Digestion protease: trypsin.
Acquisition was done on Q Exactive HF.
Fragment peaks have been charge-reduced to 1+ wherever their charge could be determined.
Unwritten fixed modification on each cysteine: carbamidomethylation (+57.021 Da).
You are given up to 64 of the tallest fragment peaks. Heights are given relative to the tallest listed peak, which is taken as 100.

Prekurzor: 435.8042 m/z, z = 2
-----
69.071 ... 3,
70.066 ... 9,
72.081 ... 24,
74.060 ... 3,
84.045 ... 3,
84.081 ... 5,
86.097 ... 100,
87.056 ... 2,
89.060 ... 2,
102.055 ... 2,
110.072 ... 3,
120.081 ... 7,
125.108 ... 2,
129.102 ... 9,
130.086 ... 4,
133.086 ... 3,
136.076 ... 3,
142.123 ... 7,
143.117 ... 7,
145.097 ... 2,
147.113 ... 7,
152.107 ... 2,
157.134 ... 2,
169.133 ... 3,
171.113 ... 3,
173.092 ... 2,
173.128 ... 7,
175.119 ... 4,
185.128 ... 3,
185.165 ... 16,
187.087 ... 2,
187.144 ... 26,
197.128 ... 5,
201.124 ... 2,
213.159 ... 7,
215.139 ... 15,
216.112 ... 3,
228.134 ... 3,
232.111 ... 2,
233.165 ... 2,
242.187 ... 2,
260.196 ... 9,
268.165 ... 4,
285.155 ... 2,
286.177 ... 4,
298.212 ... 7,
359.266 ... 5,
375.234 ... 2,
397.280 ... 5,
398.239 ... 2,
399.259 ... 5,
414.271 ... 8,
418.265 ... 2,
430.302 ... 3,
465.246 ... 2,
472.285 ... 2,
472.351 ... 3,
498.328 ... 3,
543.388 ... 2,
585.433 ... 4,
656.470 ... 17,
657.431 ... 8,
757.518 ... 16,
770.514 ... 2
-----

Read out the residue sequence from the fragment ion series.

For the precursor at m/z 435.8042 in charge state 2+, the neutral mass is 869.594 Da.

y ions read from the C-terminal end; the starting point is water plus a proton (19.018):
y1 147.113: +128.095 = K
y2 260.196: +113.083 = L/I
y3 359.266: +99.070 = V
y4 472.351: +113.085 = L/I
y5 585.433: +113.082 = L/I
y6 656.470: +71.037 = A
y7 757.518: +101.048 = T
From: last y ion; to: whole peptide (MH+); difference: 113.08 = L/I

The b series goes from the N-terminus, and its starting value is a proton (1.007):
b2 215.139: +214.132 = maybe L/I + T; order not shown
b3 286.177: +71.038 = A
b4 399.259: +113.082 = L/I

With a calculated mass of 869.595 Da, ITALLVLK is the matched peptide. The steps do not tell L from I, so the letters chosen there are not shown by the ladders.

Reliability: 99%
Annotated peaks: Imm-V 72.081; Imm-T 74.060; Imm-K-NH3 84.081; Imm-L/I 86.097; y1-H2O 129.102; y1-NH3 130.086; TA-CO internal 145.097; y1 147.113; AL-CO internal 157.134; TA internal 173.092; AL internal 185.128; LV-CO internal 185.165; a2 187.144; b2-H2O 197.128; LV internal 213.159; b2 215.139; y2-H2O 242.187; y2 260.196; b3-H2O 268.165; b3 286.177; ALL internal 298.212; y3 359.266; ALLV internal 397.280; b4 399.259; y4 472.351; y5 585.433; y6 656.470; y7 757.518